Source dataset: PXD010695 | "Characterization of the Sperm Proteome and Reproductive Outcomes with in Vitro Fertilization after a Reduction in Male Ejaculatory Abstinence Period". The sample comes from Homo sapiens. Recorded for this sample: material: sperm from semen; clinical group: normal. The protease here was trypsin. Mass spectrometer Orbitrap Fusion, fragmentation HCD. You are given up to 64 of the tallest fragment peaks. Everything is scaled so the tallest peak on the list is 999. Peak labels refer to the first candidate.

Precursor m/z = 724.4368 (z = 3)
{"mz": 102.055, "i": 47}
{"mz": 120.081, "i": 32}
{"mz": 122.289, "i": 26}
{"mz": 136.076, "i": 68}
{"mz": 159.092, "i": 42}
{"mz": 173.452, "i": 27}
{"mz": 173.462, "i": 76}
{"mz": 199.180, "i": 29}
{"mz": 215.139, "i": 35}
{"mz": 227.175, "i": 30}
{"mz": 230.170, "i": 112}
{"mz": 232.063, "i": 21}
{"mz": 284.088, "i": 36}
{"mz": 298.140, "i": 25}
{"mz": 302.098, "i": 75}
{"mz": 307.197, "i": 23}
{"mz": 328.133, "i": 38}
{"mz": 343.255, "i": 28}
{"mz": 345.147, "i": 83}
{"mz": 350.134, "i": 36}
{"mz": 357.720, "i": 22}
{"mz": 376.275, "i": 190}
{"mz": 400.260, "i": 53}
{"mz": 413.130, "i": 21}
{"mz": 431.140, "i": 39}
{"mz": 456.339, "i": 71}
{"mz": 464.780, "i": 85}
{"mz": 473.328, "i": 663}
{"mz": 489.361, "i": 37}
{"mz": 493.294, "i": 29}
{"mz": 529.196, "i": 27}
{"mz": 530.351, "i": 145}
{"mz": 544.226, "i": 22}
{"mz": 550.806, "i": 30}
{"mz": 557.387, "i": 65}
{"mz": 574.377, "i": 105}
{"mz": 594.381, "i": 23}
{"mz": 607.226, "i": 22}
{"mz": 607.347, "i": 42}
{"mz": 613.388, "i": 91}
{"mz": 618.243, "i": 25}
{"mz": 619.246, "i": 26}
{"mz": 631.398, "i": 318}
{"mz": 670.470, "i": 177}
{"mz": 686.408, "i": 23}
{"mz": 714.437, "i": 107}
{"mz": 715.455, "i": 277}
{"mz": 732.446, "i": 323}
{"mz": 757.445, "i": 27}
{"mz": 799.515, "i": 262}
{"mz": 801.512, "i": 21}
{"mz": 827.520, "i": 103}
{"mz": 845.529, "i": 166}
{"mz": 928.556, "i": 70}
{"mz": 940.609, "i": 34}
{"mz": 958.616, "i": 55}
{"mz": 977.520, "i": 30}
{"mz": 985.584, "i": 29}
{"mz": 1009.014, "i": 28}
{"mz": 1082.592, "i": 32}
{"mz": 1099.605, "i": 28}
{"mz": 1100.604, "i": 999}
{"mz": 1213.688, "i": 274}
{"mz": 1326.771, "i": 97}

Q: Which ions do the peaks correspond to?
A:
  376.28 y1
  473.33 y2
  574.38 y3
  631.40 y4
  732.45 y5
  845.53 y6
  958.62 y7
  343.26 b1
  456.34 b2
  557.39 b3
  670.47 b4
  799.52 b5
  928.56 b6
  985.58 b7
  1100.60 b8
  1213.69 b9
  1326.77 b10
  613.39 y4-H2O
  307.20 y4-H2O++
  714.44 y5-H2O
  357.72 y5-H2O++
  827.52 y6-H2O
  940.61 y7-H2O
  1082.59 b8-H2O
  199.18 II-CO internal
  215.14 IT internal
  227.18 II internal
  284.09 EGD-H2O internal
  302.10 EGD internal
  431.14 EEGD internal
  102.06 imm E
  230.17 whole tag

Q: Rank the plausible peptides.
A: (+229.16)-IITLEEGDIILTGTPK(+229.16), very high, 99%

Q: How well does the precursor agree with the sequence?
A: A theoretical m/z of 724.4362 puts the error at +0.9 ppm.